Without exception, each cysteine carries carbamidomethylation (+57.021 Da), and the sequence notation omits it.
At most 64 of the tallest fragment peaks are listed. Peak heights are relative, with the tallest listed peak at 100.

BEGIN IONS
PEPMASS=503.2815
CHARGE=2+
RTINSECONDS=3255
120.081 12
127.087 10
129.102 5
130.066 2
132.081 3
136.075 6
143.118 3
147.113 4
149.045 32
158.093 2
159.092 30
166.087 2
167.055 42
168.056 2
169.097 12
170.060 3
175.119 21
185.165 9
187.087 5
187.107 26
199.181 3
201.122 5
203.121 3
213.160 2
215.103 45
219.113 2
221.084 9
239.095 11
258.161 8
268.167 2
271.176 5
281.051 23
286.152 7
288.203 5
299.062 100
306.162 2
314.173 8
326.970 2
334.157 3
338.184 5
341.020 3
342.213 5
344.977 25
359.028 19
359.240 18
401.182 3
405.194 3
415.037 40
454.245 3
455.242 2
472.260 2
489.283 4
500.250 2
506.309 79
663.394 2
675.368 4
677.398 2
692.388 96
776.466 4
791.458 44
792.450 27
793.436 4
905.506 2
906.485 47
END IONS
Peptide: VDVWFALR
Conf.: 99%
Modified residues: none; Calculated mass: 1004.5444 Da; Precursor error: +4.1 ppm; Explained intensity: 51%; Cleavages seen: 7 of 7; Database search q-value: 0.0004; Order not fixed by the main ion series: none
Ion assignments: 692.388 y5, 506.309 y4, 906.485 y7, 215.103 b2, 791.458 y6, 159.092 imm W, 187.107 a2, 175.119 y1, 359.240 y3, 120.081 imm F, 314.173 b3, 338.184 y5-NH3++, 288.203 y2, 342.213 y3-NH3, 271.176 y2-NH3, 489.283 y4-NH3, 405.194 int(WFA), 401.182 int(DVW), 334.157 int(WF), 158.093 y1-NH3, 219.113 int(FA), 306.162 int(WF-CO), 500.250 b4

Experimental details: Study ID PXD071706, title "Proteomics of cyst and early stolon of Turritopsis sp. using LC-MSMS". The sample: organism: Turritopsis sp; material: early stolon; treatment: mechanical injury. Proteolysis: trypsin. MS2 spectra: HCD, acquired on LTQ Orbitrap.